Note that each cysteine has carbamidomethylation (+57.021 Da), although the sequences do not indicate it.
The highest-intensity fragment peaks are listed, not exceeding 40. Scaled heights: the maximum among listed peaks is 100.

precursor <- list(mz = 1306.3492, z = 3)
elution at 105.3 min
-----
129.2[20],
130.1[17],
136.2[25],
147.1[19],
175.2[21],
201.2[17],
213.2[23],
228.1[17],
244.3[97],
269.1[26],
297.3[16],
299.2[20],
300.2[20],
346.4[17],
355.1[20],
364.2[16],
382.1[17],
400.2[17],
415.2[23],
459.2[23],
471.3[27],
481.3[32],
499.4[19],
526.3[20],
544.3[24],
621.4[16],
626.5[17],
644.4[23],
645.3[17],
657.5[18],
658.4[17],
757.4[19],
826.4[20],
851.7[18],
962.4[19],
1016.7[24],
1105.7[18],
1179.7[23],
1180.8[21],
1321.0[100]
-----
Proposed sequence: IGQTVYLSATPGPYEISQAGGEFVEQVIRPTGLVDPK (0.60) / other (0.40)
Measured neutral mass: 3916.026 Da
Peaks accounted for: [(129.2, "y1-18"), (136.2, "Y immonium"), (147.1, "y1"), (244.3, "y2"), (299.2, "b3"), (400.2, "b4"), (481.3, "b5-18"), (499.4, "b5"), (644.4, "b6-18"), (757.4, "b7-18"), (826.4, "y8")]

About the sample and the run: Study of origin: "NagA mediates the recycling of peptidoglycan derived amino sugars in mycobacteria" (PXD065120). The sample was sourced from Mycolicibacterium smegmatis. Experimental condition: material: whole cells; medium: Middlebrook 7H9; time: mid-exponential phase (OD600 0.8); genotype: wild type. Enzymatic digestion was performed using trypsin. The instrument was Orbitrap Fusion. The fragment scans are low resolution (about ±0.5 m/z).